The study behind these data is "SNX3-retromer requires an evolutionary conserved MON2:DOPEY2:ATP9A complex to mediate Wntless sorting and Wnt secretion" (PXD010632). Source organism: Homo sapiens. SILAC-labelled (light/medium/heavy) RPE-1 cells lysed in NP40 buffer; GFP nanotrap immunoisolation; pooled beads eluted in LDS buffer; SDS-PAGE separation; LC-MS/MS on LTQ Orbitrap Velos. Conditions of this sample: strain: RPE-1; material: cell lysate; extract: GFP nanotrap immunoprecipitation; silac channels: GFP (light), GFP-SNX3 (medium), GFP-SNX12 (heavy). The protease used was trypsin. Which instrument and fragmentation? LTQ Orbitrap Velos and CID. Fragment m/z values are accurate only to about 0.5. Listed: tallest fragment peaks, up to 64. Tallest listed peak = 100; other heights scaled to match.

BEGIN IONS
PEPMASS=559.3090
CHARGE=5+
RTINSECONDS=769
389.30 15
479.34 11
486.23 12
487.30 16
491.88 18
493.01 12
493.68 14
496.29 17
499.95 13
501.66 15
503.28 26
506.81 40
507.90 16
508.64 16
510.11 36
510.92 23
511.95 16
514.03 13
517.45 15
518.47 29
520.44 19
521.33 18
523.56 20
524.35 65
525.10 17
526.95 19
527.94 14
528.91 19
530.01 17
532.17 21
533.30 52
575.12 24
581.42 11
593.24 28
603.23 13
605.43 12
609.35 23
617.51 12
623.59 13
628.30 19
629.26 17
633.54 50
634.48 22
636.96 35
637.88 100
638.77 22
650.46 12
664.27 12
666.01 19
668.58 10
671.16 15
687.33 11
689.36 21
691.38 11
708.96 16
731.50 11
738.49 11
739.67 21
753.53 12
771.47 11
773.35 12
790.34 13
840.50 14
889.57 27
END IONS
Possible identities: {"LK(+4)HSQAQSK(+4)PTTPEK(+4)TDLTNGEHAR(+6)": "99%"}
PTMs: a SILAC label on K2, a SILAC label on K9, a SILAC label on K15 and a heavy SILAC label on R25 | Monoisotopic mass: 2791.5062 Da | Cleavages seen: 8 of 24
Fragment annotation:
389.30 y(3)
518.47 y(4)
689.36 y(6)
790.34 y(7)
510.11 y(9)++
739.67 y(13)++
840.50 y(15)++
771.47 b(14)++